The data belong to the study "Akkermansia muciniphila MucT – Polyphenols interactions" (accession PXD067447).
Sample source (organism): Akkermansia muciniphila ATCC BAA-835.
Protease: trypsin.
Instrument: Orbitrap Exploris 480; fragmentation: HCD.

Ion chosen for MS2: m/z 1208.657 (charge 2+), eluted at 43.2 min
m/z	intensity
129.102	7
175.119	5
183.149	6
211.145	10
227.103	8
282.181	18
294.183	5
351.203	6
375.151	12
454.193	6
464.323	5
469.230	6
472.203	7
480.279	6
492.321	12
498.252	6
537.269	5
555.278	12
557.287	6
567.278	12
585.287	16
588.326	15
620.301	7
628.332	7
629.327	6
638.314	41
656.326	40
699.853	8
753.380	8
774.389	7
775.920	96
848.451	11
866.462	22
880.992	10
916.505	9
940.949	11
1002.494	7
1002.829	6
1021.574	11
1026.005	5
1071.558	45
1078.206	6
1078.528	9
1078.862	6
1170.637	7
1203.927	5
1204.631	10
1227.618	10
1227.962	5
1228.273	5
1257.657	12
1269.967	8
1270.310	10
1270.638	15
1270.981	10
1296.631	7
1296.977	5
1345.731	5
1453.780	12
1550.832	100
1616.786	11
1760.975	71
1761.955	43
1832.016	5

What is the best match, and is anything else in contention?
1. SADTPLAPLPPVSVPTVADQVWR (fairly high, 90%)

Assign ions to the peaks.
1550.83 [y14], 775.92 [y14 2+], 1760.98 [y16], 1071.56 [y9], 638.31 [b7-H2O], 656.33 [b7], 866.46 [b9], 282.18 [int. PLA], 585.29 [b6], 588.33 [y4], 1453.78 [y13], 375.15 [b4], 567.28 [b6-H2O], 1257.66 [y11], 492.32 [int. PLAPL], 848.45 [b9-H2O], 1021.57 [y19 2+], 211.15 [int. PL], 880.99 [y16 2+], 916.51 [y17 2+], 753.38 [b8], 774.39 [y6], 1170.64 [y10], 628.33 [a7], 472.20 [b5], 480.28 [int. PPVSV], 183.15 [int. PL-CO], 629.33 [y11 2+], 454.19 [b5-H2O], 1832.02 [y17], 175.12 [y1], 1345.73 [b14], 294.18 [int. PPV]

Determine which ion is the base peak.
The signal at m/z 1550.832 is annotated y14: the last 14 residues (PPVSVPTVADQVWR), charge 1+.

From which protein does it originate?
TonB C-terminal domain-containing protein (Amuc_0285, B2UMS1), residues 115 to 137.

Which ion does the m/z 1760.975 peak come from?
m/z 1760.975, ion y16, the last 16 residues (PLPPVSVPTVADQVWR), charge 1+.